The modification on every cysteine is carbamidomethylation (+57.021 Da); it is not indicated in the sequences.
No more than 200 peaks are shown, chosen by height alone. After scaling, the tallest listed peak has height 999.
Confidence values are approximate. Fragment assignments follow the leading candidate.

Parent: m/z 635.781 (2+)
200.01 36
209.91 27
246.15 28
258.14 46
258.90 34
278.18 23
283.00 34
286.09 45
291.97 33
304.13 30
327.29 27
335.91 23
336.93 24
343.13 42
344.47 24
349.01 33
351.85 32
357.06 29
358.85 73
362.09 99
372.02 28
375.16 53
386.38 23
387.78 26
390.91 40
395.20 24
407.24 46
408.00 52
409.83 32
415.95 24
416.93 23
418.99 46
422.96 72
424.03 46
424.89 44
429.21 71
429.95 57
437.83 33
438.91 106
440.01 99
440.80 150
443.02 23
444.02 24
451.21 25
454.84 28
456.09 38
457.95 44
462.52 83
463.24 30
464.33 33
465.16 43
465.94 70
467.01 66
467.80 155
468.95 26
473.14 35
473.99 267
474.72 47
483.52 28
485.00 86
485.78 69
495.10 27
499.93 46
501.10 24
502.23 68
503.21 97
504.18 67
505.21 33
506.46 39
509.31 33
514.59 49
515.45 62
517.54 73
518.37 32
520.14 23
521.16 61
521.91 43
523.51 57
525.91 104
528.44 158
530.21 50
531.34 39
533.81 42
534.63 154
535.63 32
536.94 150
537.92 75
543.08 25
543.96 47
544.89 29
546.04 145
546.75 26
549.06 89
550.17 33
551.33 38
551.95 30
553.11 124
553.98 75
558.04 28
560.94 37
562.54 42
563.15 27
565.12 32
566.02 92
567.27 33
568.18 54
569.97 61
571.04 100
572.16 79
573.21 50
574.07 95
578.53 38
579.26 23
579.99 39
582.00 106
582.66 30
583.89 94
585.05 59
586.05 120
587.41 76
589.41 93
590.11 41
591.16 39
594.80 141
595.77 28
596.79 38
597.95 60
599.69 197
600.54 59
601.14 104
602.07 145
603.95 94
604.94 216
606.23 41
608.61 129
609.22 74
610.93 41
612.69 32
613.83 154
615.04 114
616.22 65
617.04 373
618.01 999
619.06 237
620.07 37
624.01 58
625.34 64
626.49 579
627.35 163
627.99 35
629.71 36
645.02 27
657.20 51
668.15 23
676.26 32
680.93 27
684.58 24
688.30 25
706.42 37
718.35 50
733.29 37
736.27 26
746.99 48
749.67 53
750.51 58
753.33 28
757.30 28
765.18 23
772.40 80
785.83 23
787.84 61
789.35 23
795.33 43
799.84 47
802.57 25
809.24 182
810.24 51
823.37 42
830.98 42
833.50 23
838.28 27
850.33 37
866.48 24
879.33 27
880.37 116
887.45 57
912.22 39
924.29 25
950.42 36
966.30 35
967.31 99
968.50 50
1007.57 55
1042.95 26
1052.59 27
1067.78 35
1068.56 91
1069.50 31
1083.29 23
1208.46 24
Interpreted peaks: 451.21 y3 +FER, 809.24 y6 +EDN, 880.37 y7 +A, 440.80 y7++, 1068.56 y9 +TS, 967.31 b9 or y8, 626.49 precursor-H2O++, 810.24 y6 13C, 1069.50 y9 13C
Top candidate: TTTSAEDNFER - fairly confident, 90%
Calculated monoisotopic mass: 1269.5473 Da | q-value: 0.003 | Observed mass: 1269.547 Da | Order taken from the database: T3-S4, E6-N8, F9-R11

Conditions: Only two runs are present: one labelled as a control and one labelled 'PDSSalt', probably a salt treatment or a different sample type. Protease: trypsin. Which fragmentation method? CID. Fragment tolerance: 0.5 m/z.